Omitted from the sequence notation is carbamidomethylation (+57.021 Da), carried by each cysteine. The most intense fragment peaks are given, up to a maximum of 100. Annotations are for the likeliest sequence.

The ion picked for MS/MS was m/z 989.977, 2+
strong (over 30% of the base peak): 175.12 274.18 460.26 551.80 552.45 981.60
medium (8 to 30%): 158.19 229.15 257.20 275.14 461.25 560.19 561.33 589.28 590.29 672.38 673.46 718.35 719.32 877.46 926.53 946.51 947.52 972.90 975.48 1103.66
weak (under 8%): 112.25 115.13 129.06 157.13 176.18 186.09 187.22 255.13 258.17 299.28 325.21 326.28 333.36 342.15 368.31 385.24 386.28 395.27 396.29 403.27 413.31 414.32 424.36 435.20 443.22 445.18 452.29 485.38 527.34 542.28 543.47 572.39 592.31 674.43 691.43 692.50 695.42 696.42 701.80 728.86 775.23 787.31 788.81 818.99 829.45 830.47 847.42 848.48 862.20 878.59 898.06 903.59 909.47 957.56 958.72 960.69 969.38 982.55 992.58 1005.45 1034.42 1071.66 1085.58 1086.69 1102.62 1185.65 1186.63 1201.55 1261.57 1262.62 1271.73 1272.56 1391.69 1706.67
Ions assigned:
y(1): 175.12
y(2): 274.18
y(4): 460.26
y(5): 589.28
y(6): 718.35
y(7): 847.42
y(8): 946.51
y(9): 1102.62
y(9)²⁺: 551.80
b(2): 129.06
b(3): 186.09
b(8): 691.43
b(10): 877.46
b(13): 1261.57
y(1)-H2O: 157.13
y(3)-H2O: 385.24
y(3)-NH3: 386.28
y(4)-NH3: 443.22
y(7)-H2O: 829.45
y(9)-NH3: 1085.58
b(5)-H2O: 326.28
b(6)-H2O: 413.31
b(7)-H2O: 560.19
a(4): 229.15
a(3) or y(1)-NH3: 158.19
b(4) or y(2)-NH3: 257.20
y(4) 13C: 461.25
y(6) 13C: 719.32
b(10) 13C: 878.59
y(9)-NH3 13C: 1086.69
Candidate: AGGASSFLADRVEEEGEVR
ID confidence: very strong
Formula: C82H131N25O32 | Intensity explained: 44% | Bonds covered: 11 of 18

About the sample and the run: The sample was obtained from Salmonella phage SPN3US. Recorded for this sample: material: cells; medium: M9CA medium with glucose. The enzyme used for digestion was trypsin. Which instrument? Orbitrap Fusion Lumos. The fragment scans are low resolution (about ±0.5 m/z).